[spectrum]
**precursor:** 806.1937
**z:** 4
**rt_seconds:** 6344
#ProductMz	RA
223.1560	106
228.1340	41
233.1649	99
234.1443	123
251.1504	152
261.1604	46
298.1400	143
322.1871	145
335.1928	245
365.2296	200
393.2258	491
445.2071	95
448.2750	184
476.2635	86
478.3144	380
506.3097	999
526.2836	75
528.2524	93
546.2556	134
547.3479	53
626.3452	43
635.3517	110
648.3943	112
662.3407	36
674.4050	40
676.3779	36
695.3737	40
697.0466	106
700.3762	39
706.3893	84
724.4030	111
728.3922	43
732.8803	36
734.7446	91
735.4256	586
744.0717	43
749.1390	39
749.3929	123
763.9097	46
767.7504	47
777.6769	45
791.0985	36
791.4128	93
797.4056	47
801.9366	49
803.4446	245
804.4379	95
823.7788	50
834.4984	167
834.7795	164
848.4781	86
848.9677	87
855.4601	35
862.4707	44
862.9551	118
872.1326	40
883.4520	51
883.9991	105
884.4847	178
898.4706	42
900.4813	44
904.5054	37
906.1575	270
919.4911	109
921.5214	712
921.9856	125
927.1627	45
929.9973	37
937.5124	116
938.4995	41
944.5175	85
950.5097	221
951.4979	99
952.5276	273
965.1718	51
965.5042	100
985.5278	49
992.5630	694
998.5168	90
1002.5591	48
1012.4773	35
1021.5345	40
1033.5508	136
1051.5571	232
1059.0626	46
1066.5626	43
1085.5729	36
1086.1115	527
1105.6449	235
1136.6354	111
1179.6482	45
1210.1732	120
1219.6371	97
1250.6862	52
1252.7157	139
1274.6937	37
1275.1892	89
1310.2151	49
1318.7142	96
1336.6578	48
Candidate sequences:
- LAAHLPAEFTPAVHASLDKFLASVSTVLTSK 99%
Calculated monoisotopic mass: 3220.7496 Da | Error: -1.2 ppm | Matched intensity: 75% | Taxon: Homo sapiens | Stretches of unproven order: L1-H4, P11-A12, S16-K19, S30-K31
Peak annotations:
| m/z | ion |
|---|---|
| 223.1560 | int HL-CO |
| 233.1649 | int FL-CO |
| 234.1443 | y2 |
| 251.1504 | int HL |
| 261.1604 | int FL |
| 298.1400 | int PAE |
| 322.1871 | int AHL |
| 335.1928 | y3 |
| 365.2296 | a4 |
| 393.2258 | b4 |
| 445.2071 | int PAEF |
| 448.2750 | y4 |
| 476.2635 | int PAVHA |
| 478.3144 | a5 |
| 506.3097 | b5 |
| 526.2836 | b10++ |
| 546.2556 | int PAEFT |
| 547.3479 | y5 |
| 635.3517 | y18+++ |
| 648.3943 | y6 |
| 674.4050 | b7 |
| 724.4030 | y21+++ |
| 728.3922 | b14++ |
| 735.4256 | y7 |
| 744.0717 | b21+++ |
| 763.9097 | b15++ |
| 767.7504 | b22+++ |
| 801.9366 | precursor-NH3++++ |
| 803.4446 | b8 |
| 834.4984 | y8 |
| 848.4781 | y16++ |
| 883.9991 | y17++ |
| 904.5054 | y9-NH3 |
| 906.1575 | y26+++ |
| 921.5214 | y9 |
| 950.5097 | b9 |
| 952.5276 | y18++ |
| 985.5278 | b19++ |
| 992.5630 | y10 |
| 1033.5508 | b10-H2O |
| 1051.5571 | b10 |
| 1059.0626 | b20++ |
| 1086.1115 | y21++ |
| 1105.6449 | y11 |
| 1136.6354 | y22++ |
| 1210.1732 | y23++ |
| 1219.6371 | b12 |
| 1252.7157 | y12 |
| 1274.6937 | y24++ |
| 1275.1892 | y24++ isotope |
| 1310.2151 | y25++ |
| 1318.7142 | b13 |

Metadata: The sample is from Homo sapiens. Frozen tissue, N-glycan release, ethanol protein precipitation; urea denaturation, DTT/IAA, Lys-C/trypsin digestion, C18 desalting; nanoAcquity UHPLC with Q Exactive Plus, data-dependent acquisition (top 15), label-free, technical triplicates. Fragmentation used: HCD.